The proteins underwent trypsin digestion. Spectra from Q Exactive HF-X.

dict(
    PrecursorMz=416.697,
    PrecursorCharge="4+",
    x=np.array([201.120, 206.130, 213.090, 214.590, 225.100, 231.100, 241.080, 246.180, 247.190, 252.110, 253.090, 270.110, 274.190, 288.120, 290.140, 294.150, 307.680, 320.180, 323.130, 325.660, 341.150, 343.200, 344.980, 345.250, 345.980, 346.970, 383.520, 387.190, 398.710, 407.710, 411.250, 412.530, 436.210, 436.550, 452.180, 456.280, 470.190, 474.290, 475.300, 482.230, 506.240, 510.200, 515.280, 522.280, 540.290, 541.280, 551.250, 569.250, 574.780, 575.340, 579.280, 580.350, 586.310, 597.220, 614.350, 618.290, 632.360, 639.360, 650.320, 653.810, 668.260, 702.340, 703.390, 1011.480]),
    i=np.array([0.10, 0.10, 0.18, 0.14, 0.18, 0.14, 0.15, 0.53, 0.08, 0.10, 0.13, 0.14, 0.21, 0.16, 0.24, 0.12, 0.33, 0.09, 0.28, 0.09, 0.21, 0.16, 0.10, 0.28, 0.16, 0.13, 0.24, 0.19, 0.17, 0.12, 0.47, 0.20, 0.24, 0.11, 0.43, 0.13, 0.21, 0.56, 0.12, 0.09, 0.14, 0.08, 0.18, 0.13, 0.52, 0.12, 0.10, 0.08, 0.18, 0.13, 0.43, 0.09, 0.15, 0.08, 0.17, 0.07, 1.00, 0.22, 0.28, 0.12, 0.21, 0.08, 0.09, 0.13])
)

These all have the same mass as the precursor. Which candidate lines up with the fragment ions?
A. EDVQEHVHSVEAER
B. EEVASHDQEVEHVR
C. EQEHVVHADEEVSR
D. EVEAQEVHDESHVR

Option B.

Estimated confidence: firm, 99%
Annotated peaks:
y3++	206.130
a2	231.100
b2-H2O	241.080
y2	274.190
y5++	320.180
y9+++	383.520
int EVAS	387.190
y3	411.250
y10+++	412.530
y11+++	436.210
y8++	506.240
y4-H2O	522.280
y4	540.290
y9++	574.780
y10++	618.290
y5	639.360
y11++	653.810
y8	1011.480